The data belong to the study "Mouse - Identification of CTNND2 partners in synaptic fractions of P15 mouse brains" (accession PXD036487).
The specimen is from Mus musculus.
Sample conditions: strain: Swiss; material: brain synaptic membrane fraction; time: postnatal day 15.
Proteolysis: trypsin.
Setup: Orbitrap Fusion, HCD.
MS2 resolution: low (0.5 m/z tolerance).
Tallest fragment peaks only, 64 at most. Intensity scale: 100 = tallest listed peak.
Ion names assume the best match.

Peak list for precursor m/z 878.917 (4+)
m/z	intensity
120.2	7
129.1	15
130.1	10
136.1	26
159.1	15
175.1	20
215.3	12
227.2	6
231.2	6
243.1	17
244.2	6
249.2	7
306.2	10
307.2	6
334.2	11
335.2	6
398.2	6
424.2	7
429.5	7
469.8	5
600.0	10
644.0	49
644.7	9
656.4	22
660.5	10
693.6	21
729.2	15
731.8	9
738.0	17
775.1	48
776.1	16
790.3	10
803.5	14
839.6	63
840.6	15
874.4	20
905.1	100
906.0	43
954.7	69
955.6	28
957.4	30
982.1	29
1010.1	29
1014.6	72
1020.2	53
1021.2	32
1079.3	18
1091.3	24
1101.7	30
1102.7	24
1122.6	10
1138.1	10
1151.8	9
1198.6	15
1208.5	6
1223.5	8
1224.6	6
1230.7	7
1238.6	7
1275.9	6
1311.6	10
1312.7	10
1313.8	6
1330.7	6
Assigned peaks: {"y1": 175.1, "y11^2": 644.0, "y12^2": 693.6, "y13^2": 775.1, "y14^2": 839.6, "y15^2": 905.1, "y16^2": 954.7, "y17^2": 1020.2, "y18^2": 1101.7, "b2": 243.1, "b10": 1198.6, "b10^2": 600.0, "b11": 1311.6, "b11^2": 656.4, "b12^2": 738.0, "b13^2": 803.5, "a2": 215.3, "p-H2O^4": 874.4, "imm(F)": 120.2, "imm(Y)": 136.1, "b11 isotope": 1312.7}
Suggested sequence: LEYSFKDNSNLYMVMEYVPGGEMFSHLRR
Confidence: 0.90
Mods: none | Molecular formula: C157H234N40O46S3 | Calculated monoisotopic mass: 3511.6363 Da | Explained intensity: 51% | Bond coverage: 11 of 28 | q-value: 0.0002 | Source protein: cAMP-dependent protein kinase catalytic subunit beta (Prkacb, P68181) | Location: 107-135 | Observed mass: 3511.639 Da